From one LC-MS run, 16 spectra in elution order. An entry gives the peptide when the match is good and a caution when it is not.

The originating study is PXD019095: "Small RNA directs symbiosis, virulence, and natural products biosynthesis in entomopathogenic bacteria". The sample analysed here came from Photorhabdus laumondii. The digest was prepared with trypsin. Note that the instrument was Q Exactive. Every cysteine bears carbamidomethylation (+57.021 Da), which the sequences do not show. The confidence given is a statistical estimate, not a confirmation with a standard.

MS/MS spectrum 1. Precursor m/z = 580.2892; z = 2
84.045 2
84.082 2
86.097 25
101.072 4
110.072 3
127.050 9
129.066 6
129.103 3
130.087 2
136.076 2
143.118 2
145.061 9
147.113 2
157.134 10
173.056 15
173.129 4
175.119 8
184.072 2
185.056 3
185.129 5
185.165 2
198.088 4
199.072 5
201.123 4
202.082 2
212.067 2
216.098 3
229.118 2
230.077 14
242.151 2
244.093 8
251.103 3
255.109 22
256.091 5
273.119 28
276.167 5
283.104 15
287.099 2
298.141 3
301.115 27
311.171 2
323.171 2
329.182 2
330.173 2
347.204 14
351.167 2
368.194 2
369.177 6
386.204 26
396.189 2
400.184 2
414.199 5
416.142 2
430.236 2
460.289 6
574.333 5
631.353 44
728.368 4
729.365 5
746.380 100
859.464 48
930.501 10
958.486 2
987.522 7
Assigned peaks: y1 (175.119) | y5 (631.353) | y2-17 (273.119) | y3-17 (386.204) | a1 (101.072) | immonium E-18 (84.045) | immonium L/I (86.097)
Suggested sequence: QEDRDLIDR
ID confidence: doubtful
Also possible: QERDDLIDR - doubtful
These differ by one swap of neighbours.

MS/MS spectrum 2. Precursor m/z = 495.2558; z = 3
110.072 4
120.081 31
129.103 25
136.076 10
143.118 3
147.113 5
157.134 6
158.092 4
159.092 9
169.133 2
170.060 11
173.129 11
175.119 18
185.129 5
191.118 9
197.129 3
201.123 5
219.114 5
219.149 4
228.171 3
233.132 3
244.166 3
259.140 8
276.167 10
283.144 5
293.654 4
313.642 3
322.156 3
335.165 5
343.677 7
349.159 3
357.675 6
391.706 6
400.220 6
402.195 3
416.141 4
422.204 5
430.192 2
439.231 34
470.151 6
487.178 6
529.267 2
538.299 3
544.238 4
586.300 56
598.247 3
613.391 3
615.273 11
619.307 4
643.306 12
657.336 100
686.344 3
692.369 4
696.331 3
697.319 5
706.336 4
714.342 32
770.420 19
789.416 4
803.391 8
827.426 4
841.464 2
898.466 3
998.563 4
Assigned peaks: none made
Suggested sequence: no peptide assigned

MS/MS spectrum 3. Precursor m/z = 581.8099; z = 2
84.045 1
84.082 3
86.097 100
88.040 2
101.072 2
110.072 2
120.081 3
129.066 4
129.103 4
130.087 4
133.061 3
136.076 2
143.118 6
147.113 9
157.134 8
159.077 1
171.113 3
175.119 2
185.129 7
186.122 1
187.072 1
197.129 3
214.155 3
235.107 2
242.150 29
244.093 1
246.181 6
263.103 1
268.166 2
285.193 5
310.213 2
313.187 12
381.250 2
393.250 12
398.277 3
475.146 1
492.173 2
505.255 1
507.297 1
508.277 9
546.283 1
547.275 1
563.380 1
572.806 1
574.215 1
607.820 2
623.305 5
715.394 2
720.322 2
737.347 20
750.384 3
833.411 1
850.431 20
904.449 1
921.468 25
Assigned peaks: y1 (147.113) | y2 (246.181) | y8 (921.468) | b2 (242.150) | y1-18 (129.103) | y1-17 (130.087) | y8-17 (904.449) | a1 (101.072) | a2 (214.155) | prec-18^2+ (572.806) | immonium Q-17 (84.045) | immonium K-17 (84.082) | immonium L/I (86.097) | immonium D (88.040)
Suggested sequence: QLLDM(ox)ATQVK
ID confidence: tentative

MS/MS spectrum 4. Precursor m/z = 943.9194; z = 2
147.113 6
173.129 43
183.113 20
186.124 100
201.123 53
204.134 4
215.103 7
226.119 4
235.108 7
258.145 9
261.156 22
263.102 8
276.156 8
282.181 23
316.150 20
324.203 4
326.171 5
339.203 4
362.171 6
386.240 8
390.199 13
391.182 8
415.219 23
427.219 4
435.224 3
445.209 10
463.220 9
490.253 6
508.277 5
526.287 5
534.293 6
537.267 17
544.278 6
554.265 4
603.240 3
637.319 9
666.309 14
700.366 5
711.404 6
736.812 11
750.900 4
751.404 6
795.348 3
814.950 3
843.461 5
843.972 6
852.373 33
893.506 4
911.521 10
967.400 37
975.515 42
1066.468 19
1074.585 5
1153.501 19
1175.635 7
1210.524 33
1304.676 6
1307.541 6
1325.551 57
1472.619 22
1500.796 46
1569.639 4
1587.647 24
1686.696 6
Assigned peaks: none made
Suggested sequence: no reliable match
Part of the spectrum fits: TVGKPVETVPQIFVDEK (2+, m/z 943.52): y1 (147.113) | b2 (201.123) | b3 (258.145) | y2 (276.156) | b4 (386.240) | y3 (391.182) | y4 (490.253) | y5 (637.319) | b7 (711.404) | b9 (911.521) | y8 (975.515) | y9 (1074.585) | y10 (1175.635) | y11 (1304.676) | y13 (1500.796)

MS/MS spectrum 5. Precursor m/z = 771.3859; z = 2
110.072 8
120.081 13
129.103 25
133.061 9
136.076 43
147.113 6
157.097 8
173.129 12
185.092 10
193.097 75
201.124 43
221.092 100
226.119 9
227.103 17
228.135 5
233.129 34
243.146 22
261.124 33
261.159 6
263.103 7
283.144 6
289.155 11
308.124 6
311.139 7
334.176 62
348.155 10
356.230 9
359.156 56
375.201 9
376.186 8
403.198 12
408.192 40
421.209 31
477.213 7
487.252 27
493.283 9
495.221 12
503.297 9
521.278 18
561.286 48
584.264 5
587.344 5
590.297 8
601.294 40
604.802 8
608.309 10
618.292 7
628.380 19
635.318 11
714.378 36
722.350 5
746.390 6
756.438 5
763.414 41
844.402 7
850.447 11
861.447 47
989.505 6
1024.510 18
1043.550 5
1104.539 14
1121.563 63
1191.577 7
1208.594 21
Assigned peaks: none made
Suggested sequence: unknown

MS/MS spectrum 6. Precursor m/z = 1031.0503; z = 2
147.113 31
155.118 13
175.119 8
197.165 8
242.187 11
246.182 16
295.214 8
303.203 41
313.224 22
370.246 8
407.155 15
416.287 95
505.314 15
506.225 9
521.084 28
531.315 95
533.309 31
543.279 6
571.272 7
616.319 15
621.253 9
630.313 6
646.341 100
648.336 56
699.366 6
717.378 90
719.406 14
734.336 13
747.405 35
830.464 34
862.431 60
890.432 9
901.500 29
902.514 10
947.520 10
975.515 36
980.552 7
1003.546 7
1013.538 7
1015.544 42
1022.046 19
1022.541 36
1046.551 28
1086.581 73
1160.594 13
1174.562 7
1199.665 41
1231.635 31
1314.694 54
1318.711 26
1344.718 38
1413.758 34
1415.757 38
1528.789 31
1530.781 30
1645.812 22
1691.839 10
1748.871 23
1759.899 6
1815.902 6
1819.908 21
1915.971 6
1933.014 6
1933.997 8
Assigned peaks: none made
Suggested sequence: no peptide assigned

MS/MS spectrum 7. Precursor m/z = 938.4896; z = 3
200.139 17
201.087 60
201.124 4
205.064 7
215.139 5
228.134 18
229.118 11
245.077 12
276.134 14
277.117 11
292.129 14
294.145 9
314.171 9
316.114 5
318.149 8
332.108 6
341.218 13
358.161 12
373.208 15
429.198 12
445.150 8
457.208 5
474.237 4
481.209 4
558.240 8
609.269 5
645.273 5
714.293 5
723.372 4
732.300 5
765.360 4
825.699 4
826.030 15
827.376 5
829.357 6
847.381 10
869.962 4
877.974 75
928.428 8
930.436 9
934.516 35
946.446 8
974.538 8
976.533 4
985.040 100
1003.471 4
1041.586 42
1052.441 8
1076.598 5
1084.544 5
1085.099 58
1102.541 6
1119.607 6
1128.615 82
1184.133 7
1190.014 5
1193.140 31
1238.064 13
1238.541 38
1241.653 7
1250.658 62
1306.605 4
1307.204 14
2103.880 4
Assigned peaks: y8 (974.538) | y12^2+ (723.372) | y15^2+ (877.974) | y16^2+ (934.516) | y17^2+ (985.040) | y18^2+ (1041.586) | y19^2+ (1085.099) | y20^2+ (1128.615) | y21^2+ (1193.140) | y22^2+ (1250.658) | b2 (201.087) | b3 (314.171) | b4 (429.198) | b5 (558.240) | b6 (645.273) | b7 (732.300) | b9 (946.446) | y17-17^2+ (976.533) | y20-18^2+ (1119.607) | y21-18^2+ (1184.133) | y22-18^2+ (1241.653) | b7-18 (714.293) | b8-18 (827.376) | b9-18 (928.428) | internal LN-28 (200.139) | internal SL (201.124) | internal LT (215.139) | internal LN (228.134) | internal ID (229.118) | internal DE (245.077) | internal DES (332.108) | internal ILN (341.218) | internal EID (358.161)
Suggested sequence: AEIDESSLTLPVILNEDREQTLATR
ID confidence: fairly confident
Further peaks fit a co-eluting peptide: ATGTSTDNVVGVGM(ox)IYQF (2+, m/z 938.44): y2 (294.145) | y3 (457.208) | b9 (847.381) | y8 (930.436) | b11 (1003.471) | b12 (1102.541) | b14 (1306.605)

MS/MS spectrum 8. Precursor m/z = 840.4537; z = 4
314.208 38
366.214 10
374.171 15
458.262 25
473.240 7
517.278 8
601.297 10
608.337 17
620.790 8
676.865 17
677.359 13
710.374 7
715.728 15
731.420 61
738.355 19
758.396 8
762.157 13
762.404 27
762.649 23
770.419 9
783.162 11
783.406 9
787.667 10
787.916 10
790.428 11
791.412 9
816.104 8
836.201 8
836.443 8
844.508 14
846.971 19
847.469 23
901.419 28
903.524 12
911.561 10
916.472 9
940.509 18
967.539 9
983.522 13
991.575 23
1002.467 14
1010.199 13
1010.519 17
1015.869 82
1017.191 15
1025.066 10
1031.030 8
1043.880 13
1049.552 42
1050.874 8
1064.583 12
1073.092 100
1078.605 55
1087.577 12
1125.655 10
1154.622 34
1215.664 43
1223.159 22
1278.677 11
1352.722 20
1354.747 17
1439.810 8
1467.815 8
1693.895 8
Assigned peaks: none made
Suggested sequence: unassigned

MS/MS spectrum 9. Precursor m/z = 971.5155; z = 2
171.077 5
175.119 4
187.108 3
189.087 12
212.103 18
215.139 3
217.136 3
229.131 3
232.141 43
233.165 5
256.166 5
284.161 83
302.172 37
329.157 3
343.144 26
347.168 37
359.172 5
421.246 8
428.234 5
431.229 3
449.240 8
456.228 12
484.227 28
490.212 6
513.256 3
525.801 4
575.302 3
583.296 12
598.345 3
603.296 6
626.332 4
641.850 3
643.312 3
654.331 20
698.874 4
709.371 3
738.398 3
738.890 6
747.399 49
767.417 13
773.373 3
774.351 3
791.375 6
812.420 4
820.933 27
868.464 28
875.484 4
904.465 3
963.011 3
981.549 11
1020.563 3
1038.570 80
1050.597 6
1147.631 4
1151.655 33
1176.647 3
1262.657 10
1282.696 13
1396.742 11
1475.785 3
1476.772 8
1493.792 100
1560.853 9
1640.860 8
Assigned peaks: none made
Suggested sequence: no confident match

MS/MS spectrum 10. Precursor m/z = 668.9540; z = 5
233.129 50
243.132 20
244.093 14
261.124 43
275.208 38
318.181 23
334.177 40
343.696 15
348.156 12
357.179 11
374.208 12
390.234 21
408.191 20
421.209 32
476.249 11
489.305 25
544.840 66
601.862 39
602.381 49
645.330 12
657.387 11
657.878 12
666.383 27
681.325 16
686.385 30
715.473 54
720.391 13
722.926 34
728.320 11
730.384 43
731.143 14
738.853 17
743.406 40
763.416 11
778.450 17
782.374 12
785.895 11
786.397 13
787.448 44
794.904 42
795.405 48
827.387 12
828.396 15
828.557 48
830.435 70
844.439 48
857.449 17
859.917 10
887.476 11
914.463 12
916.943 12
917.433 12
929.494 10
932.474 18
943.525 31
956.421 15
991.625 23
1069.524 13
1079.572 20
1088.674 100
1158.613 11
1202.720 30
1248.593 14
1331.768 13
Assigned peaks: none made
Suggested sequence: unassigned
Part of the spectrum fits: IIIADYSSSILSGPLDVSR (3+, m/z 669.36): y4 (476.249) | y6 (686.385) | y7 (743.406) | y8 (830.435) | y9 (943.525)

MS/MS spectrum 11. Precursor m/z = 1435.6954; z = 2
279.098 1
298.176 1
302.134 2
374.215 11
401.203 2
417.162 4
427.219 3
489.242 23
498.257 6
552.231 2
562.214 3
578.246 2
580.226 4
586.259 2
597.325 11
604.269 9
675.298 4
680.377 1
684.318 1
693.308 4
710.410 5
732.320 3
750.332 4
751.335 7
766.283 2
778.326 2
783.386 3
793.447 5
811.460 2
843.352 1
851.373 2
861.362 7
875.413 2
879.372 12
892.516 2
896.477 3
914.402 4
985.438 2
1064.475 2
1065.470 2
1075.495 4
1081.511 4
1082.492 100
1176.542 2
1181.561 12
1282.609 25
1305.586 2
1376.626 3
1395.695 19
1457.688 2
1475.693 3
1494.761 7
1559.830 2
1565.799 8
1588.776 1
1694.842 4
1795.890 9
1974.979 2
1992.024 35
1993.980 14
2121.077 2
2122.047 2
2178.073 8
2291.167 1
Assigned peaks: none made
Suggested sequence: no confident match
Part of the spectrum fits: TAEDYLGEPVTEAVITVPAYFNDAQR (2+, m/z 1435.20): b3 (302.134) | y3 (374.215) | b4 (417.162) | y4 (489.242) | b5 (580.226) | b6 (693.308) | b7 (750.332) | b8 (879.372) | b10 (1075.495) | y9 (1081.511) | b11 (1176.542) | b12 (1305.586) | b13 (1376.626) | b14 (1475.693) | b15 (1588.776)

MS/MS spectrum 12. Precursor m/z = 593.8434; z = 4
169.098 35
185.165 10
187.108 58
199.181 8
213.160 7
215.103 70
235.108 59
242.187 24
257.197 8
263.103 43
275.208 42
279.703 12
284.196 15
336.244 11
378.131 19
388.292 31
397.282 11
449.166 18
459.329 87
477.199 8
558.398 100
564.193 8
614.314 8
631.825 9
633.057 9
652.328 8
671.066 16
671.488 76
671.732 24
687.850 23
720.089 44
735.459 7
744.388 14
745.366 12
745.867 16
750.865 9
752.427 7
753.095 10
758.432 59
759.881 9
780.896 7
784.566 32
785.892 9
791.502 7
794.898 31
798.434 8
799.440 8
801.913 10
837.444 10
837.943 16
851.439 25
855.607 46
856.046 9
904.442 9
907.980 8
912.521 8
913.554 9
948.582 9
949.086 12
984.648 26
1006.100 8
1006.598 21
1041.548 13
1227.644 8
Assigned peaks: none made
Suggested sequence: unidentified

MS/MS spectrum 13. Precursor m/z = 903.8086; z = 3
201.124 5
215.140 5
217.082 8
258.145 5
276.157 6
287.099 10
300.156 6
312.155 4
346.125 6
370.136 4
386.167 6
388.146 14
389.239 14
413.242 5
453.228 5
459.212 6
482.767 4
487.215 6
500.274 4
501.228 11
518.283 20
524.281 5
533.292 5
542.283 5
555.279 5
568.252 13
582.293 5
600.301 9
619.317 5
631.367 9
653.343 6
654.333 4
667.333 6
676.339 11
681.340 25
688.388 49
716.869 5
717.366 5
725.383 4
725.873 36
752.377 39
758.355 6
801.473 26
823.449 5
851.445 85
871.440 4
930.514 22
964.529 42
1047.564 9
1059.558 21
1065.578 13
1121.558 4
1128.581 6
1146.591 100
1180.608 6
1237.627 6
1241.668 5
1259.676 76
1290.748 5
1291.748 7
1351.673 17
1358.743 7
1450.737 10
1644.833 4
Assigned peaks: none made
Suggested sequence: unassigned

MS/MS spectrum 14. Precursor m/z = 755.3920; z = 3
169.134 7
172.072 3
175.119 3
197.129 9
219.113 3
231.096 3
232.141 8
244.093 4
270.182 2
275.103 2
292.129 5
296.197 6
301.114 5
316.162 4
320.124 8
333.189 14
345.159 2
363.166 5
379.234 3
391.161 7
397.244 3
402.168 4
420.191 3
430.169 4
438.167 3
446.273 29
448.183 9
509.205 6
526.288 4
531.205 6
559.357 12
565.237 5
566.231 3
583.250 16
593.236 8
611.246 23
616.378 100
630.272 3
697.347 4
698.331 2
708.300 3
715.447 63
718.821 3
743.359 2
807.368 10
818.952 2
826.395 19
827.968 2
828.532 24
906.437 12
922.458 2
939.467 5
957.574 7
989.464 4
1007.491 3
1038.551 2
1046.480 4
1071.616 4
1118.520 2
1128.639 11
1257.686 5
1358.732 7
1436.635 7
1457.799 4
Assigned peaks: none made
Suggested sequence: unidentified

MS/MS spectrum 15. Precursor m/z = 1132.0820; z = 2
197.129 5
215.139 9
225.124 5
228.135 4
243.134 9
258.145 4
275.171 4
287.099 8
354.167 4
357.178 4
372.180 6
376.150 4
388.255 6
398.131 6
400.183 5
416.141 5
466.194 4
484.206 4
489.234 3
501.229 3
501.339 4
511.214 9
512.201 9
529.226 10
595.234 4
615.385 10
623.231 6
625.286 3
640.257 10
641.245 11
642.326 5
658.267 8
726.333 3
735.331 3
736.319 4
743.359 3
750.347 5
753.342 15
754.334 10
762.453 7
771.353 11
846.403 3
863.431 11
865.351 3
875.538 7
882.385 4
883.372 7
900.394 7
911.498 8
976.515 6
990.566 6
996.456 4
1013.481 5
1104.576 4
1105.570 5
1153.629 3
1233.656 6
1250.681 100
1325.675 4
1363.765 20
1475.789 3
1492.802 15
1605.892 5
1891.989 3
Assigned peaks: none made
Suggested sequence: unassigned
Part of the spectrum fits: ELENGNLEIPYDLFNLLQK (2+, m/z 1131.59): b2 (243.134) | y2 (275.171) | b3 (372.180) | y3 (388.255) | y4 (501.339) | y5 (615.385) | y6 (762.453) | y7 (875.538) | y8 (990.566) | y9 (1153.629) | y10 (1250.681) | y11 (1363.765) | y12 (1492.802) | y13 (1605.892)

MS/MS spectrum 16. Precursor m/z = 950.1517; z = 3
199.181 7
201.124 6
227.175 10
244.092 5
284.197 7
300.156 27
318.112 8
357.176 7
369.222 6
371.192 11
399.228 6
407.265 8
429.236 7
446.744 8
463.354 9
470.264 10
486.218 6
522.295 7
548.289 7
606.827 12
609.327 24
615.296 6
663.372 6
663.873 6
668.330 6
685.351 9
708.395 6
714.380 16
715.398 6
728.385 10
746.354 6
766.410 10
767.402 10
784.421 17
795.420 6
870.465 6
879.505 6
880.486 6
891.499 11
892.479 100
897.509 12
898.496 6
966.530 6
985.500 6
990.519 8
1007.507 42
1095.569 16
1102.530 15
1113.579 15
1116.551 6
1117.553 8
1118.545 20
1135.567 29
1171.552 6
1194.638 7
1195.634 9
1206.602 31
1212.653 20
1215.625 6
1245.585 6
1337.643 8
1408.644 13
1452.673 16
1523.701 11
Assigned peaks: none made
Suggested sequence: not identified
Part of the spectrum fits: IADAVNTVLSEVIADMAQDPSVSNFIK (3+, m/z 949.82): b3 (300.156) | b4 (371.192) | y3 (407.265) | b5 (470.264) | b7 (685.351) | b8 (784.421) | y8 (891.499) | b9 (897.509) | b11 (1113.579) | b12 (1212.653)